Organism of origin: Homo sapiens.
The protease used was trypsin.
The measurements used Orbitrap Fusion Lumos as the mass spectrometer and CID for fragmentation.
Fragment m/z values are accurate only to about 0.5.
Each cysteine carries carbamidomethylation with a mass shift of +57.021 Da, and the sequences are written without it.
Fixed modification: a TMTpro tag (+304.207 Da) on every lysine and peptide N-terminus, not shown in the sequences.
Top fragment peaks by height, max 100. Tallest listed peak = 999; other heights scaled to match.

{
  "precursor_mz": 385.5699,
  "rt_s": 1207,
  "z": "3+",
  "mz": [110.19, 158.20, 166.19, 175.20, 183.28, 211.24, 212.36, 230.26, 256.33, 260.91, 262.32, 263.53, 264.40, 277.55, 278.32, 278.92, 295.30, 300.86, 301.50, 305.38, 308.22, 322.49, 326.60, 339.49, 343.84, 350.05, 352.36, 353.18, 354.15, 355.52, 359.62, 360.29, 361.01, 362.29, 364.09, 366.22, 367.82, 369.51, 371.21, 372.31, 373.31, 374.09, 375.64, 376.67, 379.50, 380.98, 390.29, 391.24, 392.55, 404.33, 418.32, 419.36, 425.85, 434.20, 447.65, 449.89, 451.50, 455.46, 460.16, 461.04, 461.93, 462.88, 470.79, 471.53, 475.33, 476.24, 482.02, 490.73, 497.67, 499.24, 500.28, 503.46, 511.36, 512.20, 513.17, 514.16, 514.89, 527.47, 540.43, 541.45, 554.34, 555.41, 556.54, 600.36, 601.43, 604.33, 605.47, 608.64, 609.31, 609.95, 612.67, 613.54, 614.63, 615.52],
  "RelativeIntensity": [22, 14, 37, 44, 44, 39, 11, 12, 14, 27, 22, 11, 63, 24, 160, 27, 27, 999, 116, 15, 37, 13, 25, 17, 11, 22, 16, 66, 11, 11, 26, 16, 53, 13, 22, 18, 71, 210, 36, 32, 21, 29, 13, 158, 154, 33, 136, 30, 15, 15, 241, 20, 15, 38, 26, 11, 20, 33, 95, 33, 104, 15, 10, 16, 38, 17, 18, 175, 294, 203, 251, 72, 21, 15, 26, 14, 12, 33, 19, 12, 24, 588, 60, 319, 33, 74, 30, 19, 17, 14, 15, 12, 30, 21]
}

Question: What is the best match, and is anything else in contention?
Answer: IHPLQSR [0.98]

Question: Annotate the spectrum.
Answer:
y1+ 175.20
y3+ 390.29
y5+ 600.36
y5++ 300.86
y6++ 369.51
b1+ 418.32
b2+ 555.41
b2++ 278.32
b6++ 490.73
immonium H 110.19
y3+ 13C 391.24
b1+ 13C 419.36
b2+ 13C 556.54
y5+ 13C 601.43